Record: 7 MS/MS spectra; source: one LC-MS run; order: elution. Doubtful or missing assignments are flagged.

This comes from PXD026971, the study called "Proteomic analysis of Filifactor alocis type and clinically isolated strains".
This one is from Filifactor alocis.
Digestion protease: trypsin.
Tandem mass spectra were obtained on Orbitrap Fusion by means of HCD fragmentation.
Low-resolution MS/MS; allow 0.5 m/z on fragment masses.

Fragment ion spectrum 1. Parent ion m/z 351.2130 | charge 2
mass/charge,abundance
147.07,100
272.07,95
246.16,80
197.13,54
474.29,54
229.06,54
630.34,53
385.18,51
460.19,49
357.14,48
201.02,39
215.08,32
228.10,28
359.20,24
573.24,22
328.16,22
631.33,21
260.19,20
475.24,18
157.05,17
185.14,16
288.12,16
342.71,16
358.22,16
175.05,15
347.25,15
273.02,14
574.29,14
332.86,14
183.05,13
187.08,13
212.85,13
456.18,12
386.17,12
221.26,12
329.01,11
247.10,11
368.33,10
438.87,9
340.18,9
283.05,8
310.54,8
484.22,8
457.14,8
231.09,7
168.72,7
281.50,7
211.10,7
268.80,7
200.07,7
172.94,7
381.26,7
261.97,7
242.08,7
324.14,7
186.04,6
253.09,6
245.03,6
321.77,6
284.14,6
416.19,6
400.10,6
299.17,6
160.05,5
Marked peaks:
147.07 → y1+
246.16 → y2+
359.20 → y3+
474.29 → y4+
573.24 → y5+
630.34 → y6+
228.10 → b3+
456.18 → b5+
200.07 → a3+
475.24 → y4+ iso1
631.33 → y6+ iso1
Likeliest peptide: AGVDIVK - 95%
Elemental formula: C31H56N8O10
Organism: Filifactor alocis

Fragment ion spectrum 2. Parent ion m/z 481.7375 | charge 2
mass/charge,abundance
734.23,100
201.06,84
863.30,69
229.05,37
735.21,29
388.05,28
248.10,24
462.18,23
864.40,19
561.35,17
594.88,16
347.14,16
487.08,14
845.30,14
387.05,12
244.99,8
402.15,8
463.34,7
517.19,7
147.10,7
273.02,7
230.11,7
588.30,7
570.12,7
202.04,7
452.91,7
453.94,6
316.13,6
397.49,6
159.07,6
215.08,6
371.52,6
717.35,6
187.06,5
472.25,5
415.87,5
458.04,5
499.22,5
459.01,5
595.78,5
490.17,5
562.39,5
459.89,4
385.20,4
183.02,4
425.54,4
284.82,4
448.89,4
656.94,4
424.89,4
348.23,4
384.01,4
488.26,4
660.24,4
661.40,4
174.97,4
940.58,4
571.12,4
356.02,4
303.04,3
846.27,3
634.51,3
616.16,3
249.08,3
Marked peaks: none
Likeliest peptide: unassigned

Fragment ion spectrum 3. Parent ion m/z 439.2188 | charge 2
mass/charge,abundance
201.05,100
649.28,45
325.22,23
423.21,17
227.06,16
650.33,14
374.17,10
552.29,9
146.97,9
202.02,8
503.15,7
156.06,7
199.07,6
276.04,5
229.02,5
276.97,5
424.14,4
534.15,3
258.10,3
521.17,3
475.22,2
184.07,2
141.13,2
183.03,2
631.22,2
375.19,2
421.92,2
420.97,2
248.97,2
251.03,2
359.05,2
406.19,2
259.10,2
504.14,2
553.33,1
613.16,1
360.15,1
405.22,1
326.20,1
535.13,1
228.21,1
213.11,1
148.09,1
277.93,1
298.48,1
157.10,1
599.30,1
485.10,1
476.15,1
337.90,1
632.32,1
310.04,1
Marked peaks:
146.97 → y1+
276.04 → y2+
423.21 → y3+
552.29 → y4+
649.28 → y5+
325.22 → y5++
229.02 → b2+
258.10 → y2-H2O+
534.15 → y4-H2O+
631.22 → y5-H2O+
201.05 → a2+
424.14 → y3+ iso1
553.33 → y4+ iso1
632.32 → y5-H2O+ iso1
650.33 → y5+ iso1
Likeliest peptide: DIPEFEK - 85%
Elemental formula: C40H60N8O14
Organism: Filifactor alocis

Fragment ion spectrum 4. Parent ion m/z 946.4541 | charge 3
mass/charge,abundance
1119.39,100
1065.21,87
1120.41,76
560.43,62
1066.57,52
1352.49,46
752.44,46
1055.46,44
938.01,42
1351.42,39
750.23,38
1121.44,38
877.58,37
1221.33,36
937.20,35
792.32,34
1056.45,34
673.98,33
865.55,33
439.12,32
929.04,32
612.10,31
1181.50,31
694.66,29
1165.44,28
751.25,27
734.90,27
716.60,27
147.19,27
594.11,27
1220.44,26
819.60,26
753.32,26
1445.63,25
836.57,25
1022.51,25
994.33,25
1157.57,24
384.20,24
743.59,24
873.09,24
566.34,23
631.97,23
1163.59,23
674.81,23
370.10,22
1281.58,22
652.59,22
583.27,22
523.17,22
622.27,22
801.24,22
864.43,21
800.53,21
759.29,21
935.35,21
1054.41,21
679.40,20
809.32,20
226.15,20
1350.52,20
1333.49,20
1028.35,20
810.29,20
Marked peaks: none
Likeliest peptide: none found

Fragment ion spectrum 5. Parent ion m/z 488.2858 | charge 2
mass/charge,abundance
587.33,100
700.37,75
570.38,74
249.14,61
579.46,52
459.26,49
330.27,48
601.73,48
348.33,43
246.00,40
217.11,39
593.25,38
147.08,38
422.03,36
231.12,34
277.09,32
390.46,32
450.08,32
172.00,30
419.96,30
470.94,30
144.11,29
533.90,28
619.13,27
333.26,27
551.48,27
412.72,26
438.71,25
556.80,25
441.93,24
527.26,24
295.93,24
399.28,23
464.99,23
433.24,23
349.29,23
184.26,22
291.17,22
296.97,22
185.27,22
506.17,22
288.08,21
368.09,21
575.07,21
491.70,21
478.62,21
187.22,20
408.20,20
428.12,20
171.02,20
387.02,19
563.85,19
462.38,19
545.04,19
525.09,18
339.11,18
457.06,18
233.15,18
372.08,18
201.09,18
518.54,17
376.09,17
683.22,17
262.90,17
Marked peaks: none
Likeliest peptide: no confident match

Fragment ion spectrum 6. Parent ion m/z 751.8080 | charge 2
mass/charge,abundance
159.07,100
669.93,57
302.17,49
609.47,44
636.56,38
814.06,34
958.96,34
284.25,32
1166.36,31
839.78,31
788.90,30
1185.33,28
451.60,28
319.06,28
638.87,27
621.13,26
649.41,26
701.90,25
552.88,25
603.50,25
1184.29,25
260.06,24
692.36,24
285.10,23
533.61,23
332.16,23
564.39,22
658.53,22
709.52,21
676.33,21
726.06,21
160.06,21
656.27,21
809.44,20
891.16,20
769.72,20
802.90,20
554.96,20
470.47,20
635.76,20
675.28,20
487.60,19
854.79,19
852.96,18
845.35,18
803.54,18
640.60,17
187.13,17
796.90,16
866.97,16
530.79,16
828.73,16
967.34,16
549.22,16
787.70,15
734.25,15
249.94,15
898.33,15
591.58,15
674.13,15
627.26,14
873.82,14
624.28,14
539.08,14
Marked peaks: none
Likeliest peptide: no confident match

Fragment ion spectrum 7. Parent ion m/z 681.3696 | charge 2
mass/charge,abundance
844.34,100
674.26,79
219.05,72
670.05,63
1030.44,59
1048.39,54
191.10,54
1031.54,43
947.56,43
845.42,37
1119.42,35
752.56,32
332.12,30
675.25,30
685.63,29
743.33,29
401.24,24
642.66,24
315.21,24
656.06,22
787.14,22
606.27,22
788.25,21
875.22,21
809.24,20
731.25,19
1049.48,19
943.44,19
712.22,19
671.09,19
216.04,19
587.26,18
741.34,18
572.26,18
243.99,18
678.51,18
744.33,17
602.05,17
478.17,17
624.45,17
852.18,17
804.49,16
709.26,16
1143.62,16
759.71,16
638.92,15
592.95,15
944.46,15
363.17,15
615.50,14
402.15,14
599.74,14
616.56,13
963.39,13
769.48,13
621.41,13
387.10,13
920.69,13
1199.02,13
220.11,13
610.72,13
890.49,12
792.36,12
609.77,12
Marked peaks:
363.17 → y3+
478.17 → y4+
674.26 → y6+
844.34 → y8+
943.44 → y9+
1030.44 → y10+
1143.62 → y11+
572.26 → y11++
219.05 → b2+
332.12 → b3+
401.24 → b4-H2O+
191.10 → a2+
675.25 → y6+ iso1
845.42 → y8+ iso1
1031.54 → y10+ iso1
Likeliest peptide: AFLSVGLPVDSEK - 98%
Elemental formula: C62H100N14O20
Organism: Filifactor alocis